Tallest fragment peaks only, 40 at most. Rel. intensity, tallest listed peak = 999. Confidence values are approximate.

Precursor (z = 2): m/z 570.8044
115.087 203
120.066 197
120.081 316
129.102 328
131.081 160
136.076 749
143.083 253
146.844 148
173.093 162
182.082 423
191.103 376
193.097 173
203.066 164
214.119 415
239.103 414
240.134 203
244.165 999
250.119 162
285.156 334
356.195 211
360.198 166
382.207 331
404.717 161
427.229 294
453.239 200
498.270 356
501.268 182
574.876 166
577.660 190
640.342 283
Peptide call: AAAAAAAAAPAAAAT - 99%
Calculated monoisotopic mass: 1139.5935 Da
Bond coverage: 9 of 14
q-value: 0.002
Source protein: Signal recognition particle 14 kDa protein (SRP14, P37108)
Species: Homo sapiens
Observed mass: 1139.594 Da
Order not shown by the fragments: P10-A13
Ions assigned: 120.066 = y1 +T | 191.103 = y2 +A | 501.268 = y6 | 143.083 = b2 +AA | 214.119 = b3 +A | 285.156 = b4 +A | 356.195 = b5 +A | 427.229 = b6 +A | 498.270 = b7 +A | 640.342 = b9 +AA | 173.093 = y2-H2O | 115.087 = a2 | 240.134 = int(AAP) | 382.207 = int(PAAAA)

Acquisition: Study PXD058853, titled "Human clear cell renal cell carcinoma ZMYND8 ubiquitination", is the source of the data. The sample comes from Homo sapiens. The study asks how the ubiquitin ligase adaptor SPOP modifies ZMYND8 in clear cell renal cell carcinoma and drives mTOR inhibitor resistance. For this dataset, tagged ZMYND8 was co-expressed with ubiquitin and SPOP in 293T cells and immunopurified (anti-HA or anti-Flag) to map ubiquitination sites. The sample: strain: HEK293T; material: cell lysate immunoprecipitate; genotype: overexpression of tagged ZMYND8, ubiquitin and SPOP. The digestion used trypsin. Note that the instrument was LTQ Orbitrap Elite. Fragment peaks have been charge-reduced to 1+ wherever their charge could be determined.